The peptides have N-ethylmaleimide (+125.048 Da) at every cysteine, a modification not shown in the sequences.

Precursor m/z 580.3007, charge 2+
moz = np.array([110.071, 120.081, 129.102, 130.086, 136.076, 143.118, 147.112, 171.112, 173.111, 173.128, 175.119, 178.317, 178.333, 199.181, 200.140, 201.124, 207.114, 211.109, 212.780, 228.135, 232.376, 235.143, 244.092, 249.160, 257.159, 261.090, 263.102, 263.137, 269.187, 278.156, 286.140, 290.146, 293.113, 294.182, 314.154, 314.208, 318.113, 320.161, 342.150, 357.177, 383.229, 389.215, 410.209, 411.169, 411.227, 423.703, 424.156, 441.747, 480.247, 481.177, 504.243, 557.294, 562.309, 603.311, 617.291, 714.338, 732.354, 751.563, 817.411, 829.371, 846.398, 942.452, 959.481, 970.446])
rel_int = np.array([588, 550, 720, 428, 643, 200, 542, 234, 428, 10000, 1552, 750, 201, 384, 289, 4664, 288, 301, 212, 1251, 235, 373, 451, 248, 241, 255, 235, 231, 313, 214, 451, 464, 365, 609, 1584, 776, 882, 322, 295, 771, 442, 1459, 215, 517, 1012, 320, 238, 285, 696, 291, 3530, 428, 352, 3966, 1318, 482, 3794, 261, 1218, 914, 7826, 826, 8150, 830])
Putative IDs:
* SILNEVDVDR, probability 99%
Calculated mass: 1158.5881 Da; Residues whose order the peaks leave open: S1-I2
Identified fragments: 173.128 a2 | 175.119 y1 | 200.140 int LN-CO | 201.124 b2 | 228.135 int LN | 244.092 int NE | 290.146 y2 | 314.208 b3 | 357.177 int LNE | 389.215 y3 | 411.227 b4-NH3 | 423.703 y7^2 | 480.247 y8^2 | 504.243 y4 | 557.294 b5 | 603.311 y5 | 714.338 y6-H2O | 732.354 y6 | 829.371 y7-NH3 | 846.398 y7 | 942.452 y8-NH3 | 959.481 y8

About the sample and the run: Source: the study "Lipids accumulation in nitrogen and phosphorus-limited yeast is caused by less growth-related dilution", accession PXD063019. Species listed for the study: Yarrowia lipolytica and Rhodotorula toruloides. Proteins were cut into peptides with trypsin. Dissociation method: HCD.